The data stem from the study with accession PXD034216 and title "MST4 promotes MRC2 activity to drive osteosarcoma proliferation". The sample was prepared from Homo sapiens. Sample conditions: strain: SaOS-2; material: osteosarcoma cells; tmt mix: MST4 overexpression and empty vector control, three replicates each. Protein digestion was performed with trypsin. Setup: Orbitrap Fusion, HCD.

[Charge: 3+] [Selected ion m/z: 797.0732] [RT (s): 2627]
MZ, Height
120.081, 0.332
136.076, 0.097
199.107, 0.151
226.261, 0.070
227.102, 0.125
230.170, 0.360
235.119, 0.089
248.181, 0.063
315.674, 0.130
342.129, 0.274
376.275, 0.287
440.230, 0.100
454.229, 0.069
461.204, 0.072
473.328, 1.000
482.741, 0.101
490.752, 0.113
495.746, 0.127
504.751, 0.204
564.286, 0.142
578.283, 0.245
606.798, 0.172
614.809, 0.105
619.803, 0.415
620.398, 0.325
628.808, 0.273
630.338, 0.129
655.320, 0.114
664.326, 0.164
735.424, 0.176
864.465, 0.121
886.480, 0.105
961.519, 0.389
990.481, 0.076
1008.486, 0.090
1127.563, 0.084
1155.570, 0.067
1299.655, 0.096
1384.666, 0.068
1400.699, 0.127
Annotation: 376.275 (y1) | 473.328 (y2) | 620.398 (y3) | 735.424 (y4) | 864.465 (y5) | 961.519 (y6) | 630.338 (b3) | 315.674 (b3(2+)) | 454.229 (b6(2+)) | 1008.486 (b7) | 504.751 (b7(2+)) | 1155.570 (b8) | 578.283 (b8(2+)) | 628.808 (b9(2+)) | 664.326 (b10(2+)) | 990.481 (b7-18) | 495.746 (b7-18(2+)) | 619.803 (b9-18(2+)) | 655.320 (b10-18(2+)) | 1127.563 (a8) | 199.107 (int TP) | 227.102 (int PE) | 342.129 (int PED) | 120.081 (F immonium) | 136.076 (Y immonium) | 230.170 (cleaved tag)
ID: (+229.16)-REDGGYTFTATPEDFPK(+229.16) - almost certain, 99%
Chemical formula: C102[13C]8H163N23[15N]2O34
Share of listed intensity explained: 80%
Protein's organism: Homo sapiens
Order taken from the database: R1-D3, G4-Y6